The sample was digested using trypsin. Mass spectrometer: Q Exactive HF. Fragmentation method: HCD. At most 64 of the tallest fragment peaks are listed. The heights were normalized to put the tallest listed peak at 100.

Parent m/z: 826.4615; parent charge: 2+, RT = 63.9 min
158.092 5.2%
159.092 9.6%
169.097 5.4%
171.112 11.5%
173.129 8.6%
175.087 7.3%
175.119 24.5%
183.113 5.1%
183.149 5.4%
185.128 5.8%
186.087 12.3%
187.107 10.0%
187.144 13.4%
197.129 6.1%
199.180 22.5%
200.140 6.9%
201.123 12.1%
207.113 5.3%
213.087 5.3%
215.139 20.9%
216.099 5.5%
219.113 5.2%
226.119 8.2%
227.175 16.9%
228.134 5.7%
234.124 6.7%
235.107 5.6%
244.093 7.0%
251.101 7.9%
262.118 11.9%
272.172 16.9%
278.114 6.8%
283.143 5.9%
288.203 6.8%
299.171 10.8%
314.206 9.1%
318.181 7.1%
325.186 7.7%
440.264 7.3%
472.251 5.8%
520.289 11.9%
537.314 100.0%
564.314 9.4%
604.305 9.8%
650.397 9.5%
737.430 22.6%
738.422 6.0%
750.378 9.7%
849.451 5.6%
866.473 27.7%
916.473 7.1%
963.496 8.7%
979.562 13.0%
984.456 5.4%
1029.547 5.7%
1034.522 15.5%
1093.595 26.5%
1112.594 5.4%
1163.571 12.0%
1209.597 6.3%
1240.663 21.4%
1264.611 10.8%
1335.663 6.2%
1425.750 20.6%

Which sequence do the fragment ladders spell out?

The precursor ion (m/z 826.4615, charge 2+) has a neutral mass of 1650.908 Da.

y-ion series, C-terminus onward, starting at 19.018 (water plus a proton):
y1 175.119: +156.101 = R
y2 272.172: +97.053 = P
y4 440.264: +168.092 = a mass that would fit A + P
y5 537.314: +97.050 = P
y6 650.397: +113.083 = L/I
y7 737.430: +87.033 = S
y8 866.473: +129.043 = E
y9 979.562: +113.089 = L/I
y10 1093.595: +114.033 = N
y11 1240.663: +147.068 = F
y13 1425.750: +185.087 = a mass that would fit A + N, or G + Q
Gap between the last y ion and the whole peptide (MH+): 226.17 = a mass that would fit L/I + L/I

Together the steps give [226.17 Da][185.087 Da]FNLESLP[168.092 Da]PR, with each open stretch written as its mass. L is written for L/I.

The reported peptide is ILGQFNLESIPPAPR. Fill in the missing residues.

IL weighs 226.168, for the gap of 226.17.
GQ weighs 185.080, for the gap of 185.087.
PA weighs 168.090, for the gap of 168.092.
Whole peptide: calculated 1650.909 Da, measured 1650.908.

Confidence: 99%
Marked peaks: 158.092: y1-NH3 | 169.097: int PA | 171.112: int LG | 173.129: int SI-CO | 175.119: y1 | 183.113: int SI-H2O | 186.087: int GQ | 199.180: a2 | 200.140: int NL-CO | 201.123: int SI | 227.175: b2 | 228.134: int NL | 234.124: int FN-CO | 262.118: int FN | 272.172: y2 | 299.171: int LGQ | 440.264: y4 | 520.289: y5-NH3 | 537.314: y5 | 650.397: y6 | 737.430: y7 | 849.451: y8-NH3 | 866.473: y8 | 979.562: y9 | 1093.595: y10 | 1240.663: y11 | 1425.750: y13